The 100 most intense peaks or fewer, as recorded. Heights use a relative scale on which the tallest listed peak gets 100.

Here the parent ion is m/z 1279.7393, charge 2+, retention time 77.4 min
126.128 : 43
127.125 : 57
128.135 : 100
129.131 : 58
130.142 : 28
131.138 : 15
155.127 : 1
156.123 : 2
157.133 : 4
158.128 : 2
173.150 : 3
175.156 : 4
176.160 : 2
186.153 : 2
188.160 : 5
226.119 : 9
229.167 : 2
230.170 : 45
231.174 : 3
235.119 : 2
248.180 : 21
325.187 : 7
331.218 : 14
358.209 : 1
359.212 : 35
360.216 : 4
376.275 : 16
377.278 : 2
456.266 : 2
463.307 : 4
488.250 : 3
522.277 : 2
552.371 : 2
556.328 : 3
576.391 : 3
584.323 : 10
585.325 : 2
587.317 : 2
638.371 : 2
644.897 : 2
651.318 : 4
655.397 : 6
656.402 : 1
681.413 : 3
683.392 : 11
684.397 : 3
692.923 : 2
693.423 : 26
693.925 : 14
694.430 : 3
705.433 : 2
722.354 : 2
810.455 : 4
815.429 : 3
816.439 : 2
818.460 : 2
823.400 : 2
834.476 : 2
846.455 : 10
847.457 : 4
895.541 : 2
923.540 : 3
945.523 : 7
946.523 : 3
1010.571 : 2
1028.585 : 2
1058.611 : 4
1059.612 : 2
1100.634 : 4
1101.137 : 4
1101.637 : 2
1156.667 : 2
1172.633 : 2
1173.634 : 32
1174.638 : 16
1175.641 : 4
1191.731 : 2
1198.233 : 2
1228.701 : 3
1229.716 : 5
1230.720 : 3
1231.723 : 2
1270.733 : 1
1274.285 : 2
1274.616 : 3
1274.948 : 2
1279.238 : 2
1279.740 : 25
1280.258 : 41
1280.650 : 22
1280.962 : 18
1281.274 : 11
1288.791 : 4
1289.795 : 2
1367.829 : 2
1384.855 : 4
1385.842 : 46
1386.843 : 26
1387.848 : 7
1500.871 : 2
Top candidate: (+229.16)-EPQVYVLDPPK(+229.16)EELSK(+229.16)
Estimated confidence: 0.99
Close rivals: none in contention
Mods: a TMT 6/10/11-plex tag on the N-terminus, a TMT 6/10/11-plex tag on K11 and a TMT 6/10/11-plex tag on K16 | Monoisotopic mass: 2557.4612 Da | Precursor error: +1.1 ppm | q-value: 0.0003 | Order not fixed by the main ion series: none
Annotation: 126.128 reporter, 127.125 reporter, 128.135 reporter, 129.131 reporter, 130.142 reporter, 131.138 reporter, 226.119 internal PQ, 230.170 whole tag, 231.174 whole tag 13C, 325.187 internal PQV, 331.218 a1, 359.212 b1, 360.216 b1 13C, 376.275 y1, 377.278 y1 13C, 456.266 b2, 463.307 y2, 488.250 internal PQVY, 552.371 internal PPK(+229.16), 556.328 a3, 576.391 y3, 584.323 b3, 585.325 b3 13C, 587.317 internal PQVYV, 655.397 a4, 656.402 a4 13C, 681.413 internal PPK(+229.16)E, 683.392 b4, 684.397 b4 13C, 693.423 y8^2, 693.925 y8^2 13C, 694.430 y8^2 13C2, 705.433 y4, 810.455 internal PPK(+229.16)EE, 818.460 a5, 834.476 y5, 846.455 b5, 847.457 b5 13C, 923.540 internal PPK(+229.16)EEL, 945.523 b6, 946.523 b6 13C, 1058.611 b7, 1059.612 b7 13C, 1100.634 y15^2, 1101.137 y15^2 13C, 1101.637 y15^2 13C2, 1173.634 b8, 1174.638 b8 13C, 1175.641 b8 13C2, 1191.731 y6, 1270.733 precursor-H2O^2, 1279.740 precursor^2, 1288.791 y7, 1289.795 y7 13C, 1367.829 y8-H2O, 1385.842 y8, 1386.843 y8 13C, 1387.848 y8 13C2, 1500.871 y9

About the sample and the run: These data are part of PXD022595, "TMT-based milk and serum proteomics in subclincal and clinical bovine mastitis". The sample was sourced from Bos taurus. Conditions of this sample: material: serum. Cleaved with trypsin. Tandem mass spectra were obtained on Q Exactive.